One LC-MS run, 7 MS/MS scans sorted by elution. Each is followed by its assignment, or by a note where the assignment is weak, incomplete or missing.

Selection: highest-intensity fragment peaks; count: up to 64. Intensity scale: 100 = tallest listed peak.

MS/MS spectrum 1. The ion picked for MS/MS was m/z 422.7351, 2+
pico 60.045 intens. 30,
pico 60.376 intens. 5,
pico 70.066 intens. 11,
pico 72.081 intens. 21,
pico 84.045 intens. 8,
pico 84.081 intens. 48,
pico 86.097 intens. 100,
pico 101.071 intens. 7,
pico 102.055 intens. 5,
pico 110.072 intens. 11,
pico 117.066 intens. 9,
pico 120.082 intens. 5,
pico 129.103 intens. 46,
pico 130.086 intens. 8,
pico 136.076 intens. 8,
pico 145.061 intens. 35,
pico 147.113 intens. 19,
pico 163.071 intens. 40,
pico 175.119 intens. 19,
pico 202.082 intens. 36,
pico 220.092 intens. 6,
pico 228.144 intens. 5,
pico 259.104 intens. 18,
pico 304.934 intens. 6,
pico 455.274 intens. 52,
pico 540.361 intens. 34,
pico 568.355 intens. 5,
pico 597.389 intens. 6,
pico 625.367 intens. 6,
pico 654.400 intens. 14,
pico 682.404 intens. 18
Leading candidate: no peptide assigned

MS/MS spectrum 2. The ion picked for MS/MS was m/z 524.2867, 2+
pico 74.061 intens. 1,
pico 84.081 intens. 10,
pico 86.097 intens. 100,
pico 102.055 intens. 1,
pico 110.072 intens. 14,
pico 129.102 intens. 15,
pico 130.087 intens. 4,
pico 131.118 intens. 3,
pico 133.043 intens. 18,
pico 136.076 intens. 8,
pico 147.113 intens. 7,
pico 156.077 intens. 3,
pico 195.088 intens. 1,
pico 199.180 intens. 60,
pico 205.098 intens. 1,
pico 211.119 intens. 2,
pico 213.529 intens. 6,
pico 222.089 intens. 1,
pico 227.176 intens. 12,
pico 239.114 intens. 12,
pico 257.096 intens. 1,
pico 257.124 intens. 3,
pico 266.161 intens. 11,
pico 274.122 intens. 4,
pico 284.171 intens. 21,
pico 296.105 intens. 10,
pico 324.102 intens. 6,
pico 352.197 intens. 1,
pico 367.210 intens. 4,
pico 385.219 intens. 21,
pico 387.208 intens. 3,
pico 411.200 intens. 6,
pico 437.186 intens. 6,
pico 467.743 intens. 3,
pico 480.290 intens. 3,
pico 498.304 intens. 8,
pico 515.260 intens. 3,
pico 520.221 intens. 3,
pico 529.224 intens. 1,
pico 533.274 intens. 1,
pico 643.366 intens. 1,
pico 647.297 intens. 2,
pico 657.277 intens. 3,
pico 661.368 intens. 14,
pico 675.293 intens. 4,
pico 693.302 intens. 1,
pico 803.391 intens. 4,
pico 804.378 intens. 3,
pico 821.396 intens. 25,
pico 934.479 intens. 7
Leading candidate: ILKC[Carbamidomethyl]RDDK, 0.80; something else, 0.20
Peak identities: [(84.081, "immonium K-17"), (86.097, "immonium L/I"), (129.102, "y(1)-18"), (130.087, "y(1)-17"), (133.043, "immonium C(cam)"), (147.113, "y(1)"), (199.180, "a(2)"), (227.176, "b(2)"), (411.200, "y(6)(2+)"), (467.743, "y(7)(2+)"), (515.260, "y(4)-18"), (533.274, "y(4)"), (675.293, "y(5)-18"), (693.302, "y(5)"), (803.391, "y(6)-18"), (804.378, "y(6)-17"), (821.396, "y(6)"), (934.479, "y(7)")]

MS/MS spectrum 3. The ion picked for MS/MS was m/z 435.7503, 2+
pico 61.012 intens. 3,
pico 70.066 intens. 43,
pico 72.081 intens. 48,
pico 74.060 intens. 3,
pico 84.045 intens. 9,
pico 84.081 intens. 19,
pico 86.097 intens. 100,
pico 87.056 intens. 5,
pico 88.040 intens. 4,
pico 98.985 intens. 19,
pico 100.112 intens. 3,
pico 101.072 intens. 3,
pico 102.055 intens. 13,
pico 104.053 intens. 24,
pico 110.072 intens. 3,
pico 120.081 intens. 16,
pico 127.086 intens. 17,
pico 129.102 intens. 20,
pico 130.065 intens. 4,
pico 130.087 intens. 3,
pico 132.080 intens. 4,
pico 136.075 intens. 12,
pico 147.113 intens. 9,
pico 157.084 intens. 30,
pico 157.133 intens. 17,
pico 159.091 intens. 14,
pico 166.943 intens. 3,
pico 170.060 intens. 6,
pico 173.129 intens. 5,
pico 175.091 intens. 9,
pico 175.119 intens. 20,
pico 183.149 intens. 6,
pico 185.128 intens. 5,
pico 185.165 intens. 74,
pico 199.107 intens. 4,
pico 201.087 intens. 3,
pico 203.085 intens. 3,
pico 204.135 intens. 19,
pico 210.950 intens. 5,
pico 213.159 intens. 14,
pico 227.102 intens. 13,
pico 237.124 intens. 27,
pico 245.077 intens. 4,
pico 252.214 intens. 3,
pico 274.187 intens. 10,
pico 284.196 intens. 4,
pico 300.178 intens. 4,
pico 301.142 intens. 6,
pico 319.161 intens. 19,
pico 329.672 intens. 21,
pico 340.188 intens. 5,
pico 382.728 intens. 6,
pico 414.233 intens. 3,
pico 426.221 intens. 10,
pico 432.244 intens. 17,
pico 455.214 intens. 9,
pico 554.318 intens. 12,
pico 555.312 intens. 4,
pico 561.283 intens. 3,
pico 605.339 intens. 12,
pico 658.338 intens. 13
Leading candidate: no reliable match

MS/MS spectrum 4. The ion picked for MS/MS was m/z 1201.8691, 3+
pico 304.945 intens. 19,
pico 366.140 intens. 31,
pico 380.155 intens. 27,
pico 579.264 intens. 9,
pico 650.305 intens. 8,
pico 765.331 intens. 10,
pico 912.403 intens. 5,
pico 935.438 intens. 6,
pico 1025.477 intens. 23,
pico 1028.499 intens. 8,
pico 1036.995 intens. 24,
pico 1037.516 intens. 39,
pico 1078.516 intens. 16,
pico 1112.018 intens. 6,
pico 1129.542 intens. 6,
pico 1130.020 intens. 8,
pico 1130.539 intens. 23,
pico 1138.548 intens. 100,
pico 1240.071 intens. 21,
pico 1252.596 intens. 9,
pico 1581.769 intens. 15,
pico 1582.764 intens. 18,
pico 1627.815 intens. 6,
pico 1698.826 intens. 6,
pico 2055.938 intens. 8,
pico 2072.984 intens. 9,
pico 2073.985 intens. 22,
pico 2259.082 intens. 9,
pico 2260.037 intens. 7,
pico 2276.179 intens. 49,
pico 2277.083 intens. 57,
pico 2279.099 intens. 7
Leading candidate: unidentified

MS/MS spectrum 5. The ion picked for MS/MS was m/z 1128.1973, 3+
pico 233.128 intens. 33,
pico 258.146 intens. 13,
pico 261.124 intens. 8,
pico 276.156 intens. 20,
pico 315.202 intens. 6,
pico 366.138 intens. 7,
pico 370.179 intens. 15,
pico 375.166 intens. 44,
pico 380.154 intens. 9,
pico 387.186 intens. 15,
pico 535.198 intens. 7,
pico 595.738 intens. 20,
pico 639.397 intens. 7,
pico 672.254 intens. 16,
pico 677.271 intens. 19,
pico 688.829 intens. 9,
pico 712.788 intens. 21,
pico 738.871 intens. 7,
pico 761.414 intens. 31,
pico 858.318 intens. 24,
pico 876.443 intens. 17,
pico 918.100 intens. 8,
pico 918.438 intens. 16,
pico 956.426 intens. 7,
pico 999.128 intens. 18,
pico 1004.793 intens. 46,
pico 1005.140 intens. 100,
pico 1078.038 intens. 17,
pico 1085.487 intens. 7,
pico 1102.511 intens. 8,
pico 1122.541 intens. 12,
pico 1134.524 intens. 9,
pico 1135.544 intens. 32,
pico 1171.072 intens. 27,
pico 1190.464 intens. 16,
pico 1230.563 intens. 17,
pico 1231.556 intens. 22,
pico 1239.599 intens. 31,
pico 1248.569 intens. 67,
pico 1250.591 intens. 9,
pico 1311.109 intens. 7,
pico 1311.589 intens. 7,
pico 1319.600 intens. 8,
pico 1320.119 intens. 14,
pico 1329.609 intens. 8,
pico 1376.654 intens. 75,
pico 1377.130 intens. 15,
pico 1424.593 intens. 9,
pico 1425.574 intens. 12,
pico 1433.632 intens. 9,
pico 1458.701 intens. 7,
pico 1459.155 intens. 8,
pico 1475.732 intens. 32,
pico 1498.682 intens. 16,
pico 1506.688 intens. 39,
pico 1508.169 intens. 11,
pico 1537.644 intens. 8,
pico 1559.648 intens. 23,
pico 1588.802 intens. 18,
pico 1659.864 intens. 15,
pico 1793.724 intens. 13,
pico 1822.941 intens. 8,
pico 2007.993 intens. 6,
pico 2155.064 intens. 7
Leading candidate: no confident match

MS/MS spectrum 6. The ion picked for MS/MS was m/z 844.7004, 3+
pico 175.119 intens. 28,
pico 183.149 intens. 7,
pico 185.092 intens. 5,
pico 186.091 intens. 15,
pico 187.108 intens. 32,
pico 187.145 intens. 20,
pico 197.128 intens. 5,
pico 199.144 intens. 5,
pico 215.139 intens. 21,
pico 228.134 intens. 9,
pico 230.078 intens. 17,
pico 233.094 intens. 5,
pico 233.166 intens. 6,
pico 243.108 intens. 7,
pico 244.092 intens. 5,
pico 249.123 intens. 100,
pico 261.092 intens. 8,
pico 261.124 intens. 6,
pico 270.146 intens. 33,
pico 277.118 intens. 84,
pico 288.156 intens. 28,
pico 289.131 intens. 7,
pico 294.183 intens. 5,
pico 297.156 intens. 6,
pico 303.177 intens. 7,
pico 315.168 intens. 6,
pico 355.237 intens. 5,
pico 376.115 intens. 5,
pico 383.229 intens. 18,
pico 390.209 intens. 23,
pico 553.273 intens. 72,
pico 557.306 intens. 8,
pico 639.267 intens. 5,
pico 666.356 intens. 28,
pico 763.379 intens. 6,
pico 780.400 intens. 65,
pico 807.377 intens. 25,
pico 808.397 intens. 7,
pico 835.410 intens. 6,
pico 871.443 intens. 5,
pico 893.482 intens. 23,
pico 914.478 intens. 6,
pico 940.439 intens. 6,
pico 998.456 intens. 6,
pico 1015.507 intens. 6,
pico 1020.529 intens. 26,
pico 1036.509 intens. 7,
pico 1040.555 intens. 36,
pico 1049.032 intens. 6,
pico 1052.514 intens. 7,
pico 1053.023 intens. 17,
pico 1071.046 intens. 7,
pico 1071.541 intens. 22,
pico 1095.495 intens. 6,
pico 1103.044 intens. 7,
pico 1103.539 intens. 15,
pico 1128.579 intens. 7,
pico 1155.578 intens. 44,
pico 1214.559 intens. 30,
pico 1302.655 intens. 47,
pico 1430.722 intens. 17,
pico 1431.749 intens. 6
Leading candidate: no reliable match

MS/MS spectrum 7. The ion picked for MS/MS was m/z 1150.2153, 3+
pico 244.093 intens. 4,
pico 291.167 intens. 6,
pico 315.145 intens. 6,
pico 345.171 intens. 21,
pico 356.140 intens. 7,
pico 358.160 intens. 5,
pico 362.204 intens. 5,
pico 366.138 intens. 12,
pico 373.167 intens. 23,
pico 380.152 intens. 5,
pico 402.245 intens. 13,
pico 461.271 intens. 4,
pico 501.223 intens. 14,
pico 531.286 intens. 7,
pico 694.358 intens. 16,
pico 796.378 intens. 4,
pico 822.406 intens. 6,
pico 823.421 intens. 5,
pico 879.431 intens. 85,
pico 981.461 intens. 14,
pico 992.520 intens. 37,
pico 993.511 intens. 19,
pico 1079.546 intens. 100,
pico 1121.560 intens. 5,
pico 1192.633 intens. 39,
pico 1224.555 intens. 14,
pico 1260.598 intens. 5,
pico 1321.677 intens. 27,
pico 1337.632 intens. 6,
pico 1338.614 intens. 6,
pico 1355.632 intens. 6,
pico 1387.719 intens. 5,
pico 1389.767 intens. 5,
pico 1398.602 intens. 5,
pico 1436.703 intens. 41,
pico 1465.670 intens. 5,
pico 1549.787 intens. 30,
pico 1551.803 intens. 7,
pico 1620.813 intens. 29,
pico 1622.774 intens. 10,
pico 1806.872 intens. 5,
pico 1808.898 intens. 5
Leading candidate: no peptide assigned

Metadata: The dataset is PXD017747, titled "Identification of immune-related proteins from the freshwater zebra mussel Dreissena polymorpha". Organism(s): Dreissena polymorpha. The digest was prepared with trypsin. Recorded on Q Exactive HF.